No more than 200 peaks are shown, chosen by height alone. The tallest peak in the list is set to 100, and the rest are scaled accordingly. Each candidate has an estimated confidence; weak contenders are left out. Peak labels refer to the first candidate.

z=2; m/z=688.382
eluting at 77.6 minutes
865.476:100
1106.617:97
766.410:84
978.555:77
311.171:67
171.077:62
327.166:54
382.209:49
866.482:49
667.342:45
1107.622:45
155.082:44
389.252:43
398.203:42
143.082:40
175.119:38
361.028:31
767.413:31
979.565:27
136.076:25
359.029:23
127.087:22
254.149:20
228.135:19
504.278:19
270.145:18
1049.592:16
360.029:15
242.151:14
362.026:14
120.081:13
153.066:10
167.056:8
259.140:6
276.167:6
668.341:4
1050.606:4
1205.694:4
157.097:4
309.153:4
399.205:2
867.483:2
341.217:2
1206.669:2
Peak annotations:
y1 +R	175.119
y2 +T	276.167
y3 +I	389.252
y4 +D	504.278
y5 +Y	667.342
y6 +V	766.410
y7 +V	865.476
y8 +L	978.555
y9 +A	1049.592
y10 +G	1106.617
y11 +V	1205.694
b2 +[Acetyl]-GA	171.077
b3 +V	270.145
b4 +G	327.166
b5 +A	398.203
y2-NH3	259.140
b2-H2O	153.066
b4-H2O	309.153
a2	143.082
a3	242.151
internal VG	157.097
internal AVG	228.135
internal VGAL	341.217
imm(Y)	136.076
b5 iso1	399.205
y5 iso1	668.341
y6 iso1	767.413
y7 iso1	866.482
y7 iso2	867.483
y8 iso1	979.565
y10 iso1	1107.622
Possible peptides:
  [Acetyl]-GAVGALVVYDITR (prob. 90%)
PTMs: acetylation on the N-terminus; Molecular formula: C62H102N16O19; Calculated mass: 1374.7507 Da; Explained intensity: 76%; Cleavages seen: 11 of 12; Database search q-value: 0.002; Precursor neutral mass: 1374.749 Da; Stretches of unproven order: G1-A2

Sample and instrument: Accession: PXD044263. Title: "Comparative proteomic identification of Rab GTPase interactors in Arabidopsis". Sample source (organism): Arabidopsis thaliana. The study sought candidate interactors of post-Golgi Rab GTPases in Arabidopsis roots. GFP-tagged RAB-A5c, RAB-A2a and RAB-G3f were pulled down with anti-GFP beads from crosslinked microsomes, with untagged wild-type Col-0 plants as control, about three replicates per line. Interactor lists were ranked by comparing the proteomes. The sample: strain: Col-0; material: roots; treatment: naphthyl acetic acid; dose: 5 µM; time: 3 days after treatment (17 days growth); medium: 0.3x Murashige and Skoog, 1% sucrose, liquid; extract: anti-GFP co-immunoprecipitation of crosslinked microsomes. Digest: trypsin. Measured on Q Exactive.